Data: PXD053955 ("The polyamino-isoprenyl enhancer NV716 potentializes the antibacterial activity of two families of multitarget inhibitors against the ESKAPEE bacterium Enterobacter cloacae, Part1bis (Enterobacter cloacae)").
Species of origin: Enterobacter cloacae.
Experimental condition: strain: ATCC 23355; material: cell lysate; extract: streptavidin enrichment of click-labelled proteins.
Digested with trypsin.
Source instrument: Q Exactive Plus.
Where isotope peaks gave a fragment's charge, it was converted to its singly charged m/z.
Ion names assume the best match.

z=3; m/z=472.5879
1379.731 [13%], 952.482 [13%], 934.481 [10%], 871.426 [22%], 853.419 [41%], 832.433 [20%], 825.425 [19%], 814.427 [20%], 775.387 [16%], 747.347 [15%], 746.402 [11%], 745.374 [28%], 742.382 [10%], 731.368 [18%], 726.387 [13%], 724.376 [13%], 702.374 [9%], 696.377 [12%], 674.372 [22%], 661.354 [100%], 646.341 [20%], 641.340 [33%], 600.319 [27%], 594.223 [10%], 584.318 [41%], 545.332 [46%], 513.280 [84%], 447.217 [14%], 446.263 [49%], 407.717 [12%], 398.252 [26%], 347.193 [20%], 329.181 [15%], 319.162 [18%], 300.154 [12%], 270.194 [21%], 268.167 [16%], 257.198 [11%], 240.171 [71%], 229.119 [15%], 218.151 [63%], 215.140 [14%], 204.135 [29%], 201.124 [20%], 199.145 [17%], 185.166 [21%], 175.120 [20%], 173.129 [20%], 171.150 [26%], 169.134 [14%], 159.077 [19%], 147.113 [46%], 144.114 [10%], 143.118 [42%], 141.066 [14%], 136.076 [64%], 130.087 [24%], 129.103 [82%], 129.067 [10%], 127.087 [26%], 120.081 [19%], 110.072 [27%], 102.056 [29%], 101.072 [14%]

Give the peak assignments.
101.072 imm Q; 102.056 imm E; 127.087 b_2-NH3^2+; 129.067 int AG; 129.103 y_1-H2O; 130.087 y_1-NH3; 141.066 int GT-H2O; 147.113 y_1; 159.077 int GT; 171.150 int VV-CO; 199.145 int VV; 201.124 y_2-NH3; 218.151 y_2; 229.119 int EV; 270.194 b_2; 300.154 int VEA; 329.181 y_3-H2O; 347.193 y_3; 398.252 b_3; 407.717 y_8-H2O^2+; 446.263 y_4; 513.280 b_4; 545.332 y_5; 584.318 b_5; 641.340 b_6; 674.372 y_6; 724.376 b_7-H2O; 742.382 b_7; 814.427 y_8-H2O; 853.419 b_8-H2O; 871.426 b_8; 952.482 b_9-H2O

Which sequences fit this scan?
RIQN[+0.9840]AGTEVVEAK [near certain]

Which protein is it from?
Malate dehydrogenase (mdh, A0A7H8UCD5), residues 205 to 217.

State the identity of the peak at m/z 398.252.
The peak at m/z 398.252 is b_3: the first 3 residues (RIQ), charge 1+.

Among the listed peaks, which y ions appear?
y1, y2, y3, y4, y5 and y6.

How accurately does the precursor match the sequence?
Error +0.2 ppm vs. calculated m/z 472.5878.